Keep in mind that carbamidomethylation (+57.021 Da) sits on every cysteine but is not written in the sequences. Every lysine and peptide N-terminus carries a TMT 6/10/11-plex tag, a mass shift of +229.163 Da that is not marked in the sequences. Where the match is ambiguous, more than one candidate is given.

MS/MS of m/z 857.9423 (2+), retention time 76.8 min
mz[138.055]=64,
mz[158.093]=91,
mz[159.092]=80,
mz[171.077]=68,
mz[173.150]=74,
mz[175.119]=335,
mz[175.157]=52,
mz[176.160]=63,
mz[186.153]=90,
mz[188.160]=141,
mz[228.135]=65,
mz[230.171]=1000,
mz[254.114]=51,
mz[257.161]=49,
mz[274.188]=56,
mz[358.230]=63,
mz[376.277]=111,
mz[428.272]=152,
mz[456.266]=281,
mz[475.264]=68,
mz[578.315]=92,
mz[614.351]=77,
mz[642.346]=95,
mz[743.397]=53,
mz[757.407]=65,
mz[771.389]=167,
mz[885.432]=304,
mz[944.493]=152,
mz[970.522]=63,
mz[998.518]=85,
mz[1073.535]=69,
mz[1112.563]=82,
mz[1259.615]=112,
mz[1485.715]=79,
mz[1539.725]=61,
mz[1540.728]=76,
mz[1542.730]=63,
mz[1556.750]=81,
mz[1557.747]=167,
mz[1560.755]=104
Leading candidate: PEWENLNQSNVR, near certain
Modified residues: only the fixed ones; Formula: C71[13C]4H116N21[15N]O24; Theoretical neutral mass: 1713.8637 Da; Mass error: +3.7 ppm; Share of listed intensity explained: 69%; Backbone bonds with an ion: 9 of 11; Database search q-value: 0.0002; Precursor neutral mass: 1713.870 Da; Residues the ladder does not order: P1-E2, S9-N10
Annotated peaks: y1-NH3 (158.093), immonium W (159.092), y1 (175.119), int NL (228.135), whole tag (230.171), y2-NH3 (257.161), y2 (274.188), a2 (428.272), b2 (456.266), y4 (475.264), a3 (614.351), b3 (642.346), a4 (743.397), b4 (771.389), b5 (885.432), y8 (944.493), a6 (970.522), b6 (998.518), y9 (1073.535), b7 (1112.563), y10 (1259.615)

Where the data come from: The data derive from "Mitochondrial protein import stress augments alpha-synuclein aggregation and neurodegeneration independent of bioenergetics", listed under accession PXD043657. The sample comes from Mus musculus. The digest was prepared with trypsin. Recorded on Orbitrap Fusion Lumos.